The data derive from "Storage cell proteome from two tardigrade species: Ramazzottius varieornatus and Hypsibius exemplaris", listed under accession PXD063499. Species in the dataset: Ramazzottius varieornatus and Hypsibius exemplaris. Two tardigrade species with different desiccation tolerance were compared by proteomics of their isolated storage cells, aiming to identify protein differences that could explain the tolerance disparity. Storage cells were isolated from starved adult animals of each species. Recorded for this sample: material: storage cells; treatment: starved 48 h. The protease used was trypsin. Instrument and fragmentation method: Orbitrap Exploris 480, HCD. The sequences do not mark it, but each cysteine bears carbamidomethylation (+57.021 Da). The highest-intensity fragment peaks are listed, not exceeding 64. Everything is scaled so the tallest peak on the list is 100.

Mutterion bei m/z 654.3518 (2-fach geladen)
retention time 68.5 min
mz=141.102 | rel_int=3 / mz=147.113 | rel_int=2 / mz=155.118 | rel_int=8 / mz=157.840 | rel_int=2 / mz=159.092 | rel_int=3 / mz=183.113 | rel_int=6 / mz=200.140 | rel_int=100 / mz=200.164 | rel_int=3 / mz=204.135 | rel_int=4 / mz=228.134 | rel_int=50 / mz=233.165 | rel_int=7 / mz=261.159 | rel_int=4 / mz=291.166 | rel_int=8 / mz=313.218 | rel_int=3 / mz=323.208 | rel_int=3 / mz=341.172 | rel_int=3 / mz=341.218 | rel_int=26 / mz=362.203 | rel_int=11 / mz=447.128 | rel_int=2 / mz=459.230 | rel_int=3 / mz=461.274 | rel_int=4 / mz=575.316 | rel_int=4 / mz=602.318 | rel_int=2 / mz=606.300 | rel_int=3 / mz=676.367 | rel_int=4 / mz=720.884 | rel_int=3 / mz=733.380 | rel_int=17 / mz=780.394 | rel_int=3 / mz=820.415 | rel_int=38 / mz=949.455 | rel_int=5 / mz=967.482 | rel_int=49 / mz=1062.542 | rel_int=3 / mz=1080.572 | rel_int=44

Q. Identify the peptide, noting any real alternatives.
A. NILFSGTNVASGK
Confidence in the match: almost certain, 99%
Other possibilities: none

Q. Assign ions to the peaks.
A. 147.113 = y(1), 204.135 = y(2), 291.166 = y(3), 362.203 = y(4), 461.274 = y(5), 676.367 = y(7), 820.415 = y(9), 967.482 = y(10), 1080.572 = y(11), 228.134 = b(2), 341.218 = b(3), 575.316 = b(5), 733.380 = b(7), 949.455 = y(10)-H2O, 1062.542 = y(11)-H2O, 323.208 = b(3)-H2O, 200.140 = a(2), 313.218 = a(3), 233.165 = int(LF-CO), 261.159 = int(LF)